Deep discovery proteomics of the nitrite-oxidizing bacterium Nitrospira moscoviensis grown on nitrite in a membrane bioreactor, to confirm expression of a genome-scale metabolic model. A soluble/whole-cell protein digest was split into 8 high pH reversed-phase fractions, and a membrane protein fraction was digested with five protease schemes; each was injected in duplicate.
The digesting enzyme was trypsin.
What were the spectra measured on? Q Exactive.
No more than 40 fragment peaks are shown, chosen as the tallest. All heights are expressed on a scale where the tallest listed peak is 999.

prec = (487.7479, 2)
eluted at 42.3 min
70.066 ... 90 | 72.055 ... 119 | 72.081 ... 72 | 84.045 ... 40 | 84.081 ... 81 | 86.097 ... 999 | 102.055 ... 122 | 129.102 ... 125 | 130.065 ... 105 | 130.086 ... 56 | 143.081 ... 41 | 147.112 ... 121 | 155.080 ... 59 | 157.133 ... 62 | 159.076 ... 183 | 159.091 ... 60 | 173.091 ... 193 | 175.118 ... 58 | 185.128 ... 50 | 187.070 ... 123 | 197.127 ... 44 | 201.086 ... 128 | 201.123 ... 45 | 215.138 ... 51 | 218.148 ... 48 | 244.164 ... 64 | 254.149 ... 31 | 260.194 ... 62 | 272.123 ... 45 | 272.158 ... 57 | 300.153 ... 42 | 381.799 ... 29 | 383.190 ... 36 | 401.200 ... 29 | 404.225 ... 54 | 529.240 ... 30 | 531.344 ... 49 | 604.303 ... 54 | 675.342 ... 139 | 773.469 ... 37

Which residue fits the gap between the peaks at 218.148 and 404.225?
Observed 186.077, residue mass 186.079, matched to tryptophan (W).

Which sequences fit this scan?
DAIAAEWAK
Est. probability: 0.99
Competing matches: n/a

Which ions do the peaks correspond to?
84.045 -> immonium E-H2O | 84.081 -> immonium K-NH3 | 86.097 -> immonium L/I | 102.055 -> immonium E | 129.102 -> y1-H2O | 130.086 -> y1-NH3 | 143.081 -> internal AA | 147.112 -> y1 | 157.133 -> internal AI-CO | 159.076 -> a2 | 159.091 -> immonium W | 173.091 -> internal AE-CO | 185.128 -> internal AI | 187.070 -> b2 | 201.086 -> internal AE | 201.123 -> y2-NH3 | 218.148 -> y2 | 272.123 -> internal AAE | 272.158 -> a3 | 300.153 -> b3 | 404.225 -> y3 | 604.303 -> y5 | 675.342 -> y6